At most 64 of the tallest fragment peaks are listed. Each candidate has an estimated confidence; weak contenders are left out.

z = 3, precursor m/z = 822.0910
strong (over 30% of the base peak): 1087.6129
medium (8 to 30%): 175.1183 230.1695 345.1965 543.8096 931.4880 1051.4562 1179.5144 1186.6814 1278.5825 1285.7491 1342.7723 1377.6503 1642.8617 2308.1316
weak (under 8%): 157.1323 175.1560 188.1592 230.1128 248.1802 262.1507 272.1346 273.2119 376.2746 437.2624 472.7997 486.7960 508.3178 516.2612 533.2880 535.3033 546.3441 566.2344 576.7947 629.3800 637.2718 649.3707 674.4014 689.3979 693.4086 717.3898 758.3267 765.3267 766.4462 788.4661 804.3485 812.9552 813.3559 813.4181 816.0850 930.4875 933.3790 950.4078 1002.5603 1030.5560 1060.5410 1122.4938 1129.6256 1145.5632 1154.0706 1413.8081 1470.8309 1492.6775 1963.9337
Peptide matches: {"(tmt)-DGNK(tmt)VDVVGATQGQAGSC(cam)SR": "very high"}
Modifications: a TMT 6/10/11-plex tag on the N-terminus, a TMT 6/10/11-plex tag on K4 and carbamidomethylation on C18
Chemical formula: C94[13C]8H172N30[15N]2O36S
Calculated monoisotopic mass: 2463.2542 Da
Intensity explained: 65%
Bonds covered: 15 of 19
Fragment assignments: 175.1183 = y1 | 230.1128 = int. TQ | 230.1695 = tag ion | 262.1507 = y2 | 345.1965 = b1 | 437.2624 = b4^2 | 486.7960 = b5^2 | 516.2612 = b3 | 535.3033 = b6-H2O^2 | 566.2344 = y5 | 637.2718 = y6 | 765.3267 = y7 | 812.9552 = b12-H2O^2 | 816.0850 = parent-H2O^3 | 933.3790 = y9-NH3 | 950.4078 = y9 | 1051.4562 = y10 | 1060.5410 = y19^2 | 1087.6129 = b6 | 1122.4938 = y11 | 1179.5144 = y12 | 1186.6814 = b7 | 1278.5825 = y13 | 1285.7491 = b8 | 1342.7723 = b9 | 1377.6503 = y14 | 1413.8081 = b10 | 1492.6775 = y15

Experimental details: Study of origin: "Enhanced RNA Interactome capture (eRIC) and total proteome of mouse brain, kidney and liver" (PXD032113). Species sampled: Mus musculus. Experimental condition: strain: C57BL/6J; genotype: wild type. The proteins were cleaved with trypsin. Measured on Orbitrap Fusion Lumos.